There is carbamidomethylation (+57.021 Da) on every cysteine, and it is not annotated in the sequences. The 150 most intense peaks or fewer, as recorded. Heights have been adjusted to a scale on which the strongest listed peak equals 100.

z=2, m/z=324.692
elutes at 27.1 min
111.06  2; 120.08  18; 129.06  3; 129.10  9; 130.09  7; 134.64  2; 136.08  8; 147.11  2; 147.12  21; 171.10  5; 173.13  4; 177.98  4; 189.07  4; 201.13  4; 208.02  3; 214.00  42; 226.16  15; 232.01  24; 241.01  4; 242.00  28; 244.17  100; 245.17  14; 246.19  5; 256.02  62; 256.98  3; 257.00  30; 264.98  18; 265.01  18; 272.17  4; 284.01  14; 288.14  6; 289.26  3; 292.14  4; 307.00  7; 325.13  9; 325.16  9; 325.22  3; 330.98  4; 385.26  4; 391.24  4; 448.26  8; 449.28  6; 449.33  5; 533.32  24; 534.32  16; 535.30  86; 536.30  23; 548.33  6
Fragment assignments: 147.12 -> y1, 244.17 -> y2, 391.24 -> y3, 448.26 -> y4, 535.30 -> y5, 201.13 -> b2, 129.10 -> y1-H2O, 130.09 -> y1-NH3, 226.16 -> y2-H2O, 173.13 -> a2, 292.14 -> internal SGF, 120.08 -> immonium F, 245.17 -> y2 13C, 536.30 -> y5 13C
Likeliest peptide: ISGFPK
Assignment confidence: 0.70
Lower-ranked matches: LSGFPK [0.25]
Mass alone cannot separate the I and L versions.

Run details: The sample comes from Homo sapiens. Protease for the digest: trypsin. Fragmentation type: HCD.